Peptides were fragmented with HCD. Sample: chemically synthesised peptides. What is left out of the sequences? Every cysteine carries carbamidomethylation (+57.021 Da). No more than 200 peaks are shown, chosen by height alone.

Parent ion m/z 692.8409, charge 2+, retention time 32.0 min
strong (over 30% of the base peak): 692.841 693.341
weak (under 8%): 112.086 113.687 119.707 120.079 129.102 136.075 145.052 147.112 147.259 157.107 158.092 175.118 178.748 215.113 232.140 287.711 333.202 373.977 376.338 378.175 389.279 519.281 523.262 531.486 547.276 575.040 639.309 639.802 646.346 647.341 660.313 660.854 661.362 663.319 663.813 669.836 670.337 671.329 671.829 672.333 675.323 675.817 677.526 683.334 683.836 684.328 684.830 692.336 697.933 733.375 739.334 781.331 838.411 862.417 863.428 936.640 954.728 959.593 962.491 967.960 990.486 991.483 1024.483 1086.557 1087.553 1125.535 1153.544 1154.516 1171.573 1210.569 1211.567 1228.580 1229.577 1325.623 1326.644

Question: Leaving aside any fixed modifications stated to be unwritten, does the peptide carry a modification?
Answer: No.

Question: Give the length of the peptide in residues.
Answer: It contains 11 residues.

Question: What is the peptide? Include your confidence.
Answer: RGFWVSEQYGR [confident, 99%]

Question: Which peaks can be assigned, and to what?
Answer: 112.086 -> Imm-R-NH3, 120.079 -> Imm-F, 136.075 -> Imm-Y, 157.107 -> y1-H2O, 158.092 -> y1-NH3, 175.118 -> y1, 215.113 -> y2-NH3, 232.140 -> y2, 333.202 -> a3, 378.175 -> y3-NH3, 519.281 -> a4, 523.262 -> y4, 547.276 -> b4, 646.346 -> b5, 683.836 -> parent-H2O(2+), 684.328 -> parent-NH3(2+), 684.830 -> parent-NH3(2+) isotope, 692.841 -> parent(2+), 693.341 -> parent(2+) isotope, 733.375 -> b6, 739.334 -> y6, 838.411 -> y7, 862.417 -> b7, 863.428 -> b7 isotope, 962.491 -> a8, 990.486 -> b8, 991.483 -> b8 isotope, 1024.483 -> y8, 1153.544 -> b9, 1154.516 -> y9-NH3, 1171.573 -> y9, 1210.569 -> b10, 1211.567 -> b10 isotope, 1228.580 -> y10, 1229.577 -> y10 isotope

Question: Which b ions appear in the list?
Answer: b4, b5, b6, b7, b8, b9 and b10.

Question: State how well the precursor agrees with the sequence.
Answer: The calculated m/z comes out at 692.8415, for an error of -0.8 ppm.